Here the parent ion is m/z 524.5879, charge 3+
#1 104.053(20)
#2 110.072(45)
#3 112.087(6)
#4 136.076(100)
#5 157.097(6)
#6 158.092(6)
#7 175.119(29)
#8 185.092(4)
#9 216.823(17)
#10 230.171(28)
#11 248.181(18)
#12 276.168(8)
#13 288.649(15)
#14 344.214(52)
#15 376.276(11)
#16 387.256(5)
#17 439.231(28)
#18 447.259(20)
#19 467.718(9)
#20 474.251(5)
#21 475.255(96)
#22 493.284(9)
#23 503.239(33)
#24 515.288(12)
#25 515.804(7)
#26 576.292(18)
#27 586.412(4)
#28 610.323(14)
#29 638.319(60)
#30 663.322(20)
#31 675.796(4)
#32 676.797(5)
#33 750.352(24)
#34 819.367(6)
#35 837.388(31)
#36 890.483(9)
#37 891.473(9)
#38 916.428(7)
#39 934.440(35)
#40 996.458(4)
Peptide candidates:
#1 (tmt)-NMYPSSSHYTR [near certain]
Formula: C65[13C]4H103N18[15N]O21S
Backbone bonds with an ion: 10 of 10
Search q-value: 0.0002
Species: Rattus norvegicus
Neutral mass: 1570.742 Da
Order not shown by the fragments: none
Identified fragments: 136.076 Y immonium, 475.255 b2, 638.319 b3, 344.214 b1, 110.072 H immonium, 934.440 y8, 837.388 y7, 175.119 y1, 230.171 intact tag, 439.231 y3, 750.352 y6, 104.053 M immonium, 663.322 y5, 447.259 a2, 576.292 y4, 288.649 y4²⁺, 610.323 a3, 276.168 y2, 916.428 y8-H2O, 157.097 internal PS-CO, 158.092 y1-NH3, 112.087 R-NH3 immonium, 185.092 internal PS

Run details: The sample is from Rattus norvegicus. Conditions of this sample: material: adenohypophysis; multiplexed conditions: negative control and GnRH (gonadorelin) treated. The protease here was trypsin. Which instrument and fragmentation? Q Exactive HF and HCD.